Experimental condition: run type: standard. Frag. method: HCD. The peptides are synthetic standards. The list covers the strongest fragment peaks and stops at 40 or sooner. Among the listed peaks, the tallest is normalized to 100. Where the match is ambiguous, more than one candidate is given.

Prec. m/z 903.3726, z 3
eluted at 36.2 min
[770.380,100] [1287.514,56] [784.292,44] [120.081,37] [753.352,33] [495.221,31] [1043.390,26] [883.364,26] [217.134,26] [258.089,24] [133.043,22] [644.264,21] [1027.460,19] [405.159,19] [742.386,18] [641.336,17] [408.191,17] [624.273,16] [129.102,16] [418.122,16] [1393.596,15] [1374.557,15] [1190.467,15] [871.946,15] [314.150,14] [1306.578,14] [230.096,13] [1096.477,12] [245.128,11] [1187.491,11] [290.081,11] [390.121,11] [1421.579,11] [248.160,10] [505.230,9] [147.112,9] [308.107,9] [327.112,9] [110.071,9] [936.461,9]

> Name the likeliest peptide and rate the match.
QVRQEEPC(cam)C(cam)FSPFC(cam)VC(cam)ESC(cam)TK
Certainty: confident

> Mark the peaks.
b6	770.380
y10	1287.514
y6	784.292
imm F	120.081
b6-NH3	753.352
y4	495.221
y8	1043.390
y7	883.364
internal PF-CO	217.134
internal PC(cam)	258.089
imm C(cam)	133.043
y10²⁺	644.264
b8	1027.460
internal PFC(cam)	405.159
a6	742.386
b5	641.336
y3	408.191
y5	624.273
y1-H2O	129.102
internal PC(cam)C(cam)	418.122
a11	1393.596
y11	1374.557
y9	1190.467
internal PC(cam)-CO	230.096
internal PF	245.128
b9	1187.491
internal C(cam)E	290.081
b11	1421.579
y2	248.160
b8-H2O²⁺	505.230
y1	147.112
internal C(cam)F	308.107

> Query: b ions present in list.
b5, b6, b8, b9 and b11.

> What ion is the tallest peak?
The peak at m/z 770.380 is b6: the first 6 residues (QVRQEE), charge 1+.

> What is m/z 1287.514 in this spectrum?
That's y10 at m/z 1287.514, in other words the last 10 residues (PFCVCESCTK), charge 1+.